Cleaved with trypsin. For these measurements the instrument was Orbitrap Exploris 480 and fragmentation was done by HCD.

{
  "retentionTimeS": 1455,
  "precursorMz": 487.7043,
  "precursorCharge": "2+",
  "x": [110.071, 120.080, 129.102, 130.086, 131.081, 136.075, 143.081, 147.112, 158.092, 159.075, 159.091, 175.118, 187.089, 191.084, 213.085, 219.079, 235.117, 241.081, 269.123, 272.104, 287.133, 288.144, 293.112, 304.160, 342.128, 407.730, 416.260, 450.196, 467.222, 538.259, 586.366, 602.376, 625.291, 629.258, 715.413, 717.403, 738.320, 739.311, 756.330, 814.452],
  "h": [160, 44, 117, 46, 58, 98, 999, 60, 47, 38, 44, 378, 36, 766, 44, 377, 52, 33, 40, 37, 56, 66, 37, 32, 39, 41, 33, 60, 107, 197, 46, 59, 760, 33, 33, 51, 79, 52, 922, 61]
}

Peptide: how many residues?
Length: 8 residues.

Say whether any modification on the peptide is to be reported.
Modifications to report: none.

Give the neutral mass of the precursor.
Neutral mass: 973.394 Da; formula: (m/z − 1.00728) × 2.

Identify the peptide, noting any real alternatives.
SMMSAYER (confidence 0.99)

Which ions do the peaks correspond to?
- internal SA-28, 131.081
- immonium Y, 136.075
- y1-17, 158.092
- internal SA, 159.075
- y1, 175.118
- a2, 191.084
- b2, 219.079
- y2-17, 287.133
- internal YE, 293.112
- y2, 304.160
- y3-17, 450.196
- y3, 467.222
- y4, 538.259
- y5, 625.291
- y6-18, 738.320
- y6-17, 739.311
- y6, 756.330

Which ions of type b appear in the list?
b2.